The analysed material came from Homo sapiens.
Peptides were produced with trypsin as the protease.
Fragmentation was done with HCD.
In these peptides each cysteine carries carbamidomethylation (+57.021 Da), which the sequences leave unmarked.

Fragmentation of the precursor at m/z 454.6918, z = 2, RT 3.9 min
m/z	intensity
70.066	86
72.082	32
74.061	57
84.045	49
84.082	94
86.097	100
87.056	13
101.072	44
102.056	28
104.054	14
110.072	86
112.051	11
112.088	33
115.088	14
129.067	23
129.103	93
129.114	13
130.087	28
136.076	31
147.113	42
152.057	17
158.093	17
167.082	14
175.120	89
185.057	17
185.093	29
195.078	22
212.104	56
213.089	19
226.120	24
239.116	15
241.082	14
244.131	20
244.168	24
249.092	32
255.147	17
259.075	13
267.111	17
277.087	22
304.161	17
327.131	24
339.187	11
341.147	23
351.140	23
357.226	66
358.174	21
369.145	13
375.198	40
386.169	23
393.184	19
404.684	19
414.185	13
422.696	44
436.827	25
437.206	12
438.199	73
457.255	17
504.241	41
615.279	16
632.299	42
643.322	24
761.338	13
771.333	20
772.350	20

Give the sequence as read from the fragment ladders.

The neutral mass is 907.369 Da for the 2+ precursor at m/z 454.6918.

The y series is read from the C-terminus and starts from water plus a proton (19.018):
y1 175.120: +156.102 = R
y2 304.161: +129.041 = E
y3 375.198: +71.037 = A
y4 504.241: +129.043 = E
y5 632.299: +128.058 = Q
y6 761.338: +129.039 = E
Subtracting the last y ion from MH+: 147.04 = M(+15.99)

The matched peptide is M[Oxidation]EQEAER, calculated mass 907.371 Da.

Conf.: 99%
Identified fragments: 175.120 (y1), 84.045 (imm E-H2O), 422.696 (p-CH4SO++), 101.072 (imm Q), 632.299 (y5), 504.241 (y4), 375.198 (y3), 112.088 (imm R-NH3), 249.092 (a2), 102.056 (imm E), 341.147 (b3-CH4SO), 277.087 (b2), 358.174 (y3-NH3), 213.089 (b2-CH4SO), 158.093 (y1-NH3), 304.161 (y2), 615.279 (y5-NH3), 104.054 (imm M), 259.075 (b2-H2O), 129.114 (imm R), 761.338 (y6)